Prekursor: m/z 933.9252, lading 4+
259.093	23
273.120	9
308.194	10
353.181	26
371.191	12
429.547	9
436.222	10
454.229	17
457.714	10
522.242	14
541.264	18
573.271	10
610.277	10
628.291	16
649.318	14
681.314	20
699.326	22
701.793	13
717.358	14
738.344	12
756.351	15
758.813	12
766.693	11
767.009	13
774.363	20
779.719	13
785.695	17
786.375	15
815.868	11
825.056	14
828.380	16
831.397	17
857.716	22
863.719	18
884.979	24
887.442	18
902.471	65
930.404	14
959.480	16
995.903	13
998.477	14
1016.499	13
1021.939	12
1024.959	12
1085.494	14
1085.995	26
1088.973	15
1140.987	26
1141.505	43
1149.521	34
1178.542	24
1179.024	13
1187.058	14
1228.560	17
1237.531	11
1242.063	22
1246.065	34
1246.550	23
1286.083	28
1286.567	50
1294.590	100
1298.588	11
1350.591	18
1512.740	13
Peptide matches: {"ELQTSSAGLEEPPLPEDHQEEDDNLQRQQQGQS": "90%"}
Modifications: none
Precursor error: -1.8 ppm
Explained intensity: 41%
Cleavages seen: 9 of 32
Protein match: Evolutionarily conserved signaling intermediate in Toll pathway, mitochondrial (ECSIT, Q9BQ95)
Taxon: Homo sapiens
Measured neutral mass: 3731.672 Da
Ions assigned: 273.120 y(3)-H2O | 308.194 int. PPL | 353.181 b(3)-H2O | 371.191 b(3) | 454.229 b(4)-H2O | 541.264 b(5)-H2O | 628.291 b(6)-H2O | 649.318 int. PPLPED | 699.326 b(7)-H2O | 756.351 b(8)-H2O | 774.363 b(8) | 831.397 y(7) | 887.442 b(9) | 959.480 y(8) | 998.477 b(10)-H2O | 1016.499 b(10) | 1085.494 b(20)-H2O²⁺ | 1085.995 b(20)-NH3²⁺ | 1140.987 y(19)²⁺ | 1237.531 y(21)-NH3²⁺ | 1246.065 y(21)²⁺ | 1286.083 y(22)-NH3²⁺ | 1294.590 y(22)²⁺ | 1350.591 y(23)-NH3²⁺

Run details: Species in the dataset: Homo sapiens and Mus musculus. Proteolysis was carried out with trypsin. MS/MS acquired on Q Exactive.